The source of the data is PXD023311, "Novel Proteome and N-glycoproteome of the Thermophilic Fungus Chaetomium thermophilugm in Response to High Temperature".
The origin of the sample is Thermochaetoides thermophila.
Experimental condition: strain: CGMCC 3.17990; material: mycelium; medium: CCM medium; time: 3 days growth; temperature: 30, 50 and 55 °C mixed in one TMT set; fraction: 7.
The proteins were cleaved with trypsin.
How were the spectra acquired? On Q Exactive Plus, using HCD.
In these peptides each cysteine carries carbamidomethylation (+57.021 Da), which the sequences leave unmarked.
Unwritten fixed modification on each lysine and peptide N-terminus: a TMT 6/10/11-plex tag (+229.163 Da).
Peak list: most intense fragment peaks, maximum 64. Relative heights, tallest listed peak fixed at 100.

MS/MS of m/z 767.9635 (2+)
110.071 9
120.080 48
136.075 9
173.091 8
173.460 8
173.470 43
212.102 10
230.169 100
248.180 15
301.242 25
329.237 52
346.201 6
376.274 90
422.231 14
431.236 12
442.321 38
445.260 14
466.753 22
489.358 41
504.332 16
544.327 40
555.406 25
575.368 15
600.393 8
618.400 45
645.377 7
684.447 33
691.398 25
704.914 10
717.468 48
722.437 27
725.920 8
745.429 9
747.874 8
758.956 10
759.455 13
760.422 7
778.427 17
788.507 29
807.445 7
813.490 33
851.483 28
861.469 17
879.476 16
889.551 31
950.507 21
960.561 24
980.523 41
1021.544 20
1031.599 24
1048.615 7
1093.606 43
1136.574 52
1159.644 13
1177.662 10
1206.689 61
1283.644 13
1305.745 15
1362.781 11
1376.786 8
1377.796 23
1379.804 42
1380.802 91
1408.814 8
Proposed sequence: VLLEEFAQK
Match confidence: very strong, 99%
Calculated mass: 1533.9172 Da
Intensity explained: 47%
Bond coverage: 8 of 8
Protein: Thioesterase domain-containing protein (CTHT_0030310, G0S3R1)
Position in protein: 27-35
Measured neutral mass: 1533.912 Da
Identified fragments: 120.08 immonium F; 230.17 tag ion; 301.24 a1; 329.24 b1; 376.27 y1; 442.32 b2; 504.33 y2; 555.41 b3; 575.37 y3; 684.45 b4; 722.44 y4; 758.96 parent-H2O^2; 759.46 parent-NH3^2; 813.49 b5; 851.48 y5; 960.56 b6; 980.52 y6; 1031.60 b7; 1093.61 y7; 1159.64 b8; 1206.69 y8
Likely co-fragmented peptide: SQVFSTAADFQTAVEIK, charge 3, m/z 767.42; its peaks: 445.26 b2; 489.36 y2; 544.33 b3; 618.40 y3; 691.40 b4; 717.47 y4; 778.43 b5; 788.51 y5; 879.48 b6; 889.55 y6; 950.51 b7; 1021.54 b8; 1136.57 b9; 1283.64 b10